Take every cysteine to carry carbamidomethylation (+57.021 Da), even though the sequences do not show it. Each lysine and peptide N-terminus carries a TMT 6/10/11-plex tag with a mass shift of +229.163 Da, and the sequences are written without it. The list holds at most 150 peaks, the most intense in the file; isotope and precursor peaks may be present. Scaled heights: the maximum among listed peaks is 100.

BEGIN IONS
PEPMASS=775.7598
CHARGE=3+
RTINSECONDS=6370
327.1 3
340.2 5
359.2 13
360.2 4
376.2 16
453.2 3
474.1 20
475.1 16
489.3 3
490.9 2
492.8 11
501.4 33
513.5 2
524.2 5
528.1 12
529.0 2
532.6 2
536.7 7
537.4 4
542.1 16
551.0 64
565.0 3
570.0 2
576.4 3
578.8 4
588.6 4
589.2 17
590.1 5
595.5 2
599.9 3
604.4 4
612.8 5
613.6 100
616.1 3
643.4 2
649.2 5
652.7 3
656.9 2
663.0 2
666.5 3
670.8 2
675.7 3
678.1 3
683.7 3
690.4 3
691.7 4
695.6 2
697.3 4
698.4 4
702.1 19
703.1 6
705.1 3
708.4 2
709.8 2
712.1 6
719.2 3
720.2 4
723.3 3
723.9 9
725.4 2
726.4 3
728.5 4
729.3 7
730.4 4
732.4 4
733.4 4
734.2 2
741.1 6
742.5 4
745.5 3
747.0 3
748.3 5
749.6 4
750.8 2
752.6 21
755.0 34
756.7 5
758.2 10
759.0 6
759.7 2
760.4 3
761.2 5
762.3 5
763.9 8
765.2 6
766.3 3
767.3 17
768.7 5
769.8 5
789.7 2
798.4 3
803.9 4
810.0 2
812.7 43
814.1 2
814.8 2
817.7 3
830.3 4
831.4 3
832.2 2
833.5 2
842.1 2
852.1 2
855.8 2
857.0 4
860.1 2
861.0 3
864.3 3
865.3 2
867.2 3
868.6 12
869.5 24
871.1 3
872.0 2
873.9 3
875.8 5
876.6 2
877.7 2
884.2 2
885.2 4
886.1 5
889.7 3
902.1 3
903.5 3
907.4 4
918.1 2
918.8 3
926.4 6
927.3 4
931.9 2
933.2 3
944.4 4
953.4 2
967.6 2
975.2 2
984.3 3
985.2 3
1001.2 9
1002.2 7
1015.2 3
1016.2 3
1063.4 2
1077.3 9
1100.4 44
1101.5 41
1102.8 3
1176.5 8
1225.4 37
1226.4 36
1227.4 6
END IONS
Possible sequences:
1. ISWLTNGVPIEIALDDPSR - near certain
Molecular formula: C102[13C]4H170N25[15N]O32 | Calculated mass: 2324.2579 Da | Matched intensity: 31% | From protein: Neuronal cell adhesion molecule (Nrcam, Q810U4) | Location: 386-404 | Species: Mus musculus | Neutral mass: 2324.258 Da | Residues the ladder does not order: I1-W3, P9-A13, P17-R19
Fragment matches:
y3 359.2
y3+i 360.2
y4 474.1
y5 589.2
y5+i 590.1
y11(2+) 613.6
b3 616.1
y6 702.1
y6+i 703.1
b4 729.3
b4+i 730.4
b13(2+) 812.7
b5 830.3
b5+i 831.4
b6 944.4
b7 1001.2
b7+i 1002.2
b8 1100.4
y11 1225.4

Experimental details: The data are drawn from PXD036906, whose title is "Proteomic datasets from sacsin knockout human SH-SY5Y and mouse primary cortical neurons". Source organism: Mus musculus. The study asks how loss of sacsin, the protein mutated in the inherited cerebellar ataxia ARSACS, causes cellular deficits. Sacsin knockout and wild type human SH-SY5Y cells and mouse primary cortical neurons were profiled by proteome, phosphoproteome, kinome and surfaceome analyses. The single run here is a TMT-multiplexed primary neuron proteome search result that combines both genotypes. The proteins underwent trypsin digestion. Peptide fragmentation: CID. Fragment tolerance: 0.5 m/z.